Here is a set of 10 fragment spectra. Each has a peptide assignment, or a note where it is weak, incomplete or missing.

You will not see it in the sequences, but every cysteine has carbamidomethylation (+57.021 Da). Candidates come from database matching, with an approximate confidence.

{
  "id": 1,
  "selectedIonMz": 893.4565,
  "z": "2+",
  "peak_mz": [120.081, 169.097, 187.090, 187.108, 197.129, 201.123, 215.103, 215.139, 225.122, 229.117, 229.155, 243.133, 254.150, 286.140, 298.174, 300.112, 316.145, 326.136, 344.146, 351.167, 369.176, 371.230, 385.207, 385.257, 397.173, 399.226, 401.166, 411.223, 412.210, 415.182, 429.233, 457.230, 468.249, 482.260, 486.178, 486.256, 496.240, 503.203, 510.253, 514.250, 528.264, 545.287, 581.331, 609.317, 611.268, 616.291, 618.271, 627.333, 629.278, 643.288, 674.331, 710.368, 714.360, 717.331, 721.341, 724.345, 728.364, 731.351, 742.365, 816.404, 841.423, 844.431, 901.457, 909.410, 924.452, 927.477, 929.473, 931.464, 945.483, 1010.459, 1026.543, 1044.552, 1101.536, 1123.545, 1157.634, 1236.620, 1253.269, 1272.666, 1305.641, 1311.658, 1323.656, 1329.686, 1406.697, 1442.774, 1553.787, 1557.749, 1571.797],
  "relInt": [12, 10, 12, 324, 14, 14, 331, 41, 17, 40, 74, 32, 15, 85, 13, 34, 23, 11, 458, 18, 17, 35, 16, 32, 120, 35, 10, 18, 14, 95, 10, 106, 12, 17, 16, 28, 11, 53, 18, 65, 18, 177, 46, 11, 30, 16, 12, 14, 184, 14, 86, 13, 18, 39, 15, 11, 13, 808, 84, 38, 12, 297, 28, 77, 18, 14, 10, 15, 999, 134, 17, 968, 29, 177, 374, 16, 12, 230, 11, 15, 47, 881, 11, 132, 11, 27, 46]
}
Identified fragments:
m/z 229.155: y2+ +PL
m/z 385.257: y3+ +R
m/z 545.287: y4+ +C
m/z 674.331: y5+ +E
m/z 731.351: y6+ +G
m/z 844.431: y7+ +I
m/z 945.483: y8+ +T
m/z 1044.552: y9+ +V
m/z 1157.634: y10+ +I
m/z 1272.666: y11+ +D
m/z 1329.686: y12+ +G
m/z 1442.774: y13+ +L
m/z 1571.797: y14+ +E
m/z 215.103: b2+ +DV
m/z 344.146: b3+ +E
m/z 457.230: b4+ +L
m/z 514.250: b5+ +G
m/z 629.278: b6+ +D
m/z 742.365: b7+ +I
m/z 841.423: b8+ +V
m/z 1557.749: b14+
m/z 528.264: y4-NH3+
m/z 927.477: y8-H2O+
m/z 1026.543: y9-H2O+
m/z 1311.658: y12-H2O+
m/z 1553.787: y14-H2O+
m/z 326.136: b3-H2O+
m/z 496.240: b5-H2O+
m/z 611.268: b6-H2O+
m/z 724.345: b7-H2O+
m/z 187.108: a2+
m/z 429.233: a4+
m/z 486.256: a5+
m/z 197.129: int TI-H2O
m/z 201.123: int VT
m/z 215.139: int TI
m/z 225.122: int EL-H2O
m/z 229.117: int VE
m/z 243.133: int EL
m/z 286.140: int LGD
m/z 371.230: int VTIG
m/z 385.207: int GDIV
m/z 399.226: int VELG
m/z 415.182: int ELGD
m/z 503.203: int GECR
Match: DVELGDIVTIGECRPL, 0.99
Specificity: one end was not made by the enzyme

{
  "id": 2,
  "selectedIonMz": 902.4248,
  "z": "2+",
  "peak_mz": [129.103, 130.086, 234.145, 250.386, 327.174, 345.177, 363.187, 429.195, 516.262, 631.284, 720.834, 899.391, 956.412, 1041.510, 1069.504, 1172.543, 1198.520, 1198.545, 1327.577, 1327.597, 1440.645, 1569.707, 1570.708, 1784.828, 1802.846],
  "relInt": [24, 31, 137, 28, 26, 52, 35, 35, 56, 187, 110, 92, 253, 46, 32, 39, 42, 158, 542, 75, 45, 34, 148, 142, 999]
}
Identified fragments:
m/z 234.145: y2+ +SK
m/z 363.187: y3+ +E
m/z 1041.510: y9+
m/z 1172.543: y10+ +M
m/z 516.262: b4+
m/z 631.284: b5+ +D
m/z 899.391: b7+ +MH
m/z 956.412: b8+ +G
m/z 1069.504: b9+ +L
m/z 1198.545: b10+ +E
m/z 1327.577: b11+ +E
m/z 1440.645: b12+ +L
m/z 720.834: b12++
m/z 1569.707: b13+ +E
m/z 129.103: y1-H2O+
m/z 130.086: y1-NH3+
m/z 345.177: y3-H2O+
m/z 1802.846: prec+
m/z 429.195: int GLEE
m/z 1570.708: b13+ M+1
Match: RMLDDMHGLEELESK picked at isotope +1, 0.99

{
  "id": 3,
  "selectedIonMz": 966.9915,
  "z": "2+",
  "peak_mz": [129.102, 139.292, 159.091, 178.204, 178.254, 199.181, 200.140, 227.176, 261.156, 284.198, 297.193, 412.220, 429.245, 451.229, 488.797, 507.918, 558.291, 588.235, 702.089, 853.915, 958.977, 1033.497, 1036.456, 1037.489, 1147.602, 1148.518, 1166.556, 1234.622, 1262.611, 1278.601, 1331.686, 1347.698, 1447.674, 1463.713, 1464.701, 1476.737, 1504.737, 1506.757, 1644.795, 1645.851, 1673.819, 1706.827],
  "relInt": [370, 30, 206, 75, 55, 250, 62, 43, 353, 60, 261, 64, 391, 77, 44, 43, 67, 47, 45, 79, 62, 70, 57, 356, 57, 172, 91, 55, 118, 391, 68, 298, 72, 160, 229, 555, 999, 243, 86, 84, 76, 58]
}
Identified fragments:
m/z 261.156: y2+ +KN
m/z 429.245: y4+ +PA
m/z 558.291: y5+ +E
m/z 1037.489: y10+
m/z 1463.713: y14+
m/z 1706.827: y16+ +GW
m/z 853.915: y16++
m/z 227.176: b2+ +LI
m/z 284.198: b3+ +G
m/z 1262.611: b12+
m/z 1504.737: b14+ +IE
m/z 412.220: y4-NH3+
m/z 1148.518: y11-NH3+
m/z 199.181: a2+
m/z 1234.622: a12+
m/z 200.140: int AK
m/z 297.193: int PAK
m/z 159.091: immonium W
Match: LIGWGQIQGGETIEPAKN with a sodium ion in place of a proton (+21.982 Da); the site is not settled, 0.40; else none of these, 0.60

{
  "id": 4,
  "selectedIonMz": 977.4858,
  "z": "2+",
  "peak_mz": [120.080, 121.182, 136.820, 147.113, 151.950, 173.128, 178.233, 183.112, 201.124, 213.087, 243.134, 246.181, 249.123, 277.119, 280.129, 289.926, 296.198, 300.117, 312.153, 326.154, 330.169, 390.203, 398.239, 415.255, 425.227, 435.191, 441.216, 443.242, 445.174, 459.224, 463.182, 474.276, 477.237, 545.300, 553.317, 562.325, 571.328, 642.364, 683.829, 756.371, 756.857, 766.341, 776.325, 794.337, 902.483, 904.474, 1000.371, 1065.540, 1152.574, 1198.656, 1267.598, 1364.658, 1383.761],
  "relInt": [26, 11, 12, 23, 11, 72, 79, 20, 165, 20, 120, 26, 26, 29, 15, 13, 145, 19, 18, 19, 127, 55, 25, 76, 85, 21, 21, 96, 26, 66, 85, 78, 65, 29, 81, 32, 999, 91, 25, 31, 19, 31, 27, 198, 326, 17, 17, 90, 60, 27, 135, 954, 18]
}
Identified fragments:
m/z 147.113: y1+ +K
m/z 246.181: y2+ +V
m/z 474.276: y4+ +PM
m/z 571.328: y5+ +P
m/z 642.364: y6+ +A
m/z 902.483: y8+ +PY
m/z 1065.540: y9+ +Y
m/z 1152.574: y10+ +S
m/z 1267.598: y11+ +N(deam)
m/z 1364.658: y12+ +P
m/z 756.371: y13++ +F
m/z 201.124: b2+ +LS
m/z 183.112: b2-H2O+
m/z 296.198: b3-H2O+
m/z 173.128: a2+
m/z 213.087: int PN(deam)
m/z 243.134: int LE
m/z 249.123: int EF-CO
m/z 277.119: int EF
m/z 300.117: int PN(deam)S
m/z 326.154: int PPM
m/z 330.169: int SLE
m/z 390.203: int LEF
m/z 463.182: int PN(deam)SY
m/z 477.237: int SLEF
m/z 120.080: immonium F
Match: LSLEFPN(deam)SYPYAPPMVK, 0.99

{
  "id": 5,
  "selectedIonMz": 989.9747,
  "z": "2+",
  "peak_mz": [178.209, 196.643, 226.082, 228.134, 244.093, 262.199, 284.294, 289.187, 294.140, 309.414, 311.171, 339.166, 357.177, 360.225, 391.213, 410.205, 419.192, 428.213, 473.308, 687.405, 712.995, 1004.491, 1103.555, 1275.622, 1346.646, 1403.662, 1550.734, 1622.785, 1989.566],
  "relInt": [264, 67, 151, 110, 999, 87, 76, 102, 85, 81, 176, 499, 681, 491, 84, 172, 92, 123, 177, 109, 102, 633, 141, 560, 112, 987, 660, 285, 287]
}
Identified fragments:
m/z 289.187: y3+ +AAK
m/z 360.225: y4+ +A
m/z 473.308: y5+ +I
m/z 687.405: y7+ +DV
m/z 1004.491: y10+ +SDD
m/z 1103.555: y11+ +V
m/z 1275.622: y13+ +GD
m/z 1346.646: y14+ +A
m/z 1403.662: y15+ +G
m/z 1550.734: y16+ +F
m/z 244.093: b2+ +EN
m/z 357.177: b3+ +I
m/z 428.213: b4+ +A
m/z 226.082: b2-H2O+
m/z 339.166: b3-H2O+
m/z 410.205: b4-H2O+
m/z 228.134: int NI
Match: ENIAFGAGDVSDDDVIAAAK picked at isotope +1, 0.99

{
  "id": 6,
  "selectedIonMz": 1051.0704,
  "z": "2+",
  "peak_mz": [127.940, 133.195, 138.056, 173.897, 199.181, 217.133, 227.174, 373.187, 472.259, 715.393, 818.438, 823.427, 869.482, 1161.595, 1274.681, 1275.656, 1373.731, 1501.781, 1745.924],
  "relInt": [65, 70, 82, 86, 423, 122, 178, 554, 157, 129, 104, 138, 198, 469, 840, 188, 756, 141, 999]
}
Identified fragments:
m/z 869.482: y8+
m/z 1161.595: y10+ +YE
m/z 1274.681: y11+ +L
m/z 1373.731: y12+ +V
m/z 1501.781: y13+ +Q
m/z 1745.924: y15+ +PF
m/z 227.174: b2+ +LI
m/z 199.181: a2+
m/z 373.187: int PFQ
Match: LIEPFQVLYERPGELVAQ, 0.90
Specificity: one end was not made by the enzyme

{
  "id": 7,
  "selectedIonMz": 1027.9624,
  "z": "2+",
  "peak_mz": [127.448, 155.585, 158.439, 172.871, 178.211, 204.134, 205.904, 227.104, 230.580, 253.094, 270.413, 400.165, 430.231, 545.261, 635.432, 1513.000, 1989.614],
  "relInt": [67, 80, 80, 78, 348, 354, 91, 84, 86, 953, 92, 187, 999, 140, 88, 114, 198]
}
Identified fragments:
m/z 204.134: y2+ +GK
m/z 430.231: y4+ +PE
m/z 545.261: y5+ +D
m/z 253.094: b2+ +DH
m/z 400.165: b3+ +F
m/z 227.104: int PE
Match: DHFTNDQYFELVDPEGK picked at isotope +1, 0.90

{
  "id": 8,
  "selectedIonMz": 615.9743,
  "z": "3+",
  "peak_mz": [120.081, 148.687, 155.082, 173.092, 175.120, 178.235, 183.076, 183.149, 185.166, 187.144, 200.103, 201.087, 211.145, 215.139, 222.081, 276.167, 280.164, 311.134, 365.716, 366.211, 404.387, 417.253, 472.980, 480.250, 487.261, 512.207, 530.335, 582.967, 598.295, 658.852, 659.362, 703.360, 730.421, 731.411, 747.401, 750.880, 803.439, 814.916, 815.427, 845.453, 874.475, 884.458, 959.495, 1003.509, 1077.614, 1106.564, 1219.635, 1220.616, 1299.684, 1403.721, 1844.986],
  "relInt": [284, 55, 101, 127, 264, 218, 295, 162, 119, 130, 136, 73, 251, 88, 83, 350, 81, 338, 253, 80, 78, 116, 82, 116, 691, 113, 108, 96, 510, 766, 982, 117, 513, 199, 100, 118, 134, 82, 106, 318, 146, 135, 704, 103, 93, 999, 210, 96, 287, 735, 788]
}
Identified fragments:
m/z 417.253: y3+ +NRK
m/z 530.335: y4+ +I
m/z 730.421: y6+ +AE
m/z 365.716: y6++
m/z 845.453: y7+ +N(deam)
m/z 959.495: y8+ +N
m/z 480.250: y8++
m/z 1106.564: y9+ +F
m/z 1219.635: y10+ +L
m/z 658.852: y11++ +P
m/z 1403.721: y12+ +S
m/z 201.087: b2+ +EA
m/z 1299.684: y11-NH3+
m/z 750.880: y13-NH3++
m/z 814.916: y14-NH3++
m/z 183.076: b2-H2O+
m/z 311.134: b3-H2O+
m/z 512.207: b5-H2O+
m/z 173.092: a2+
m/z 183.149: int PL-CO
m/z 200.103: int AQ
m/z 211.145: int PL
m/z 120.081: immonium F
Match: EAQNSPLFNN(deam)AEINRK, 0.98

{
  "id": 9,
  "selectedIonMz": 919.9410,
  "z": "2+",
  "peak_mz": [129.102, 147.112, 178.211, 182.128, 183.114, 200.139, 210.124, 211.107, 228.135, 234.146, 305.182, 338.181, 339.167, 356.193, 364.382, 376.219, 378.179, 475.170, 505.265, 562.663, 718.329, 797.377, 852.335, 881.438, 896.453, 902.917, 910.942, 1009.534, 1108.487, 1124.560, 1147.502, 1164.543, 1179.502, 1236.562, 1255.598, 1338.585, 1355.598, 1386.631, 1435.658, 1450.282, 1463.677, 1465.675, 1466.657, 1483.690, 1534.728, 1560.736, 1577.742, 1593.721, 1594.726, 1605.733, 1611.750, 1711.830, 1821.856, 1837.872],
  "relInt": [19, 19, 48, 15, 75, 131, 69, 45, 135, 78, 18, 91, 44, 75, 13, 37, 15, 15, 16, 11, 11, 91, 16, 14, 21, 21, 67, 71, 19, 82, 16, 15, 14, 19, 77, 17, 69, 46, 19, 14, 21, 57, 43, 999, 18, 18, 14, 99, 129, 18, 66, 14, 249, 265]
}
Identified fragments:
m/z 147.112: y1+ +K
m/z 234.146: y2+ +S
m/z 305.182: y3+ +A
m/z 376.219: y4+ +A
m/z 896.453: y9+
m/z 1009.534: y10+ +L
m/z 505.265: y10++
m/z 1124.560: y11+ +D
m/z 1255.598: y12+ +M
m/z 1386.631: y13+ +M
m/z 1483.690: y14+ +P
m/z 1611.750: y15+ +Q
m/z 228.135: b2+ +QV
m/z 356.193: b3+ +Q
m/z 1463.677: b13+
m/z 1534.728: b14+ +A
m/z 1605.733: b15+ +A
m/z 129.102: y1-H2O+
m/z 1465.675: y14-H2O+
m/z 1466.657: y14-NH3+
m/z 1593.721: y15-H2O+
m/z 1594.726: y15-NH3+
m/z 797.377: y15-H2O++
m/z 210.124: b2-H2O+
m/z 211.107: b2-NH3+
m/z 338.181: b3-H2O+
m/z 339.167: b3-NH3+
m/z 200.139: a2+
m/z 1577.742: a15+
m/z 910.942: prec-H2O++
m/z 475.170: int PMMD
Match: QVQPMMDLAQVAEAASK plus a sodium ion in place of a proton (+21.982 Da), site not determined, 0.90

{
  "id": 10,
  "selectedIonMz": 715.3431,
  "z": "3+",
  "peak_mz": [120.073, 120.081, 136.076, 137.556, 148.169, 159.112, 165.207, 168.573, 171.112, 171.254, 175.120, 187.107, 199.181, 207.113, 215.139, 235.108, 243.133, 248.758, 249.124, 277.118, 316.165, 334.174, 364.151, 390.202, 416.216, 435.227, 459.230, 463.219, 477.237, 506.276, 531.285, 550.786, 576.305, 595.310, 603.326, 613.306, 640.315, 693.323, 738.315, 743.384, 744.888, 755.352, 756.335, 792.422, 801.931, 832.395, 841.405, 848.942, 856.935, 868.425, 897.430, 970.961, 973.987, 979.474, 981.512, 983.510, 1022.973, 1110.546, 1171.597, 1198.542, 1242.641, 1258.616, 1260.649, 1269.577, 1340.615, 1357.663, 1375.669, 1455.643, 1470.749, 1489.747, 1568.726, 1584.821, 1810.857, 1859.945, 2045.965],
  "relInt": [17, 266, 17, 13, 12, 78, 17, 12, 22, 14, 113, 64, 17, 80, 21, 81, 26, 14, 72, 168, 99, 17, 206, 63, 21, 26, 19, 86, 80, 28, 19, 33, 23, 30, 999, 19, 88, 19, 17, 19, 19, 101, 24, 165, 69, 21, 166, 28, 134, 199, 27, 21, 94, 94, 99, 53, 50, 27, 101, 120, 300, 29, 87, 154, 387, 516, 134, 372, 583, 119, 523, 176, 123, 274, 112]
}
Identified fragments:
m/z 175.120: y1+ +R
m/z 506.276: y4+ +PAY
m/z 603.326: y5+ +P
m/z 1198.542: y11+
m/z 1269.577: y12+ +A
m/z 1340.615: y13+ +A
m/z 1455.643: y14+ +D
m/z 1568.726: y15+ +L
m/z 841.405: y16++ +L
m/z 1810.857: y17+ +E
m/z 979.474: y18++ +F
m/z 1022.973: y19++ +S
m/z 187.107: b2+ +VS
m/z 334.174: b3+ +F
m/z 463.219: b4+ +E
m/z 576.305: b5+ +L
m/z 743.384: y7-H3PO4+
m/z 550.786: y11-H3PO4++
m/z 1171.597: y12-H3PO4+
m/z 1242.641: y13-H3PO4+
m/z 1470.749: y15-H3PO4+
m/z 792.422: y16-H3PO4++
m/z 832.395: y16-H2O++
m/z 856.935: y17-H3PO4++
m/z 1859.945: y18-H3PO4+
m/z 970.961: y18-NH3++
m/z 973.987: y19-H3PO4++
m/z 316.165: b3-H2O+
m/z 1357.663: b14-NH3+
m/z 159.112: a2+
m/z 435.227: a4+
m/z 207.113: int SF-CO
m/z 215.139: int EL-CO
m/z 235.108: int SF
m/z 243.133: int EL
m/z 249.124: int FE-CO
m/z 277.118: int FE
m/z 364.151: int SFE
m/z 390.202: int FEL
m/z 477.237: int SFEL
m/z 120.081: immonium F
m/z 136.076: immonium Y
Match: VSFELLDAAGSGRAS(ph)PPAYR, 0.95

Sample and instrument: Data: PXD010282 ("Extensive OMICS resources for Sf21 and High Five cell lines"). The study covers Spodoptera frugiperda and Trichoplusia ni. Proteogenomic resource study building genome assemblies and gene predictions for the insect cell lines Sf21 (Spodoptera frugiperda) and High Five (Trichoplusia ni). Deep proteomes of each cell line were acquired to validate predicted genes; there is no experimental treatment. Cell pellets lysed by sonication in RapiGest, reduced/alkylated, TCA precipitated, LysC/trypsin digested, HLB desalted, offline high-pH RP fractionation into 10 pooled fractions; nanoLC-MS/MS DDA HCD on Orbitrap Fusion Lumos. Protease used: trypsin. Multiply charged fragments may be listed at their singly charged m/z, since the data were charge-deconvoluted.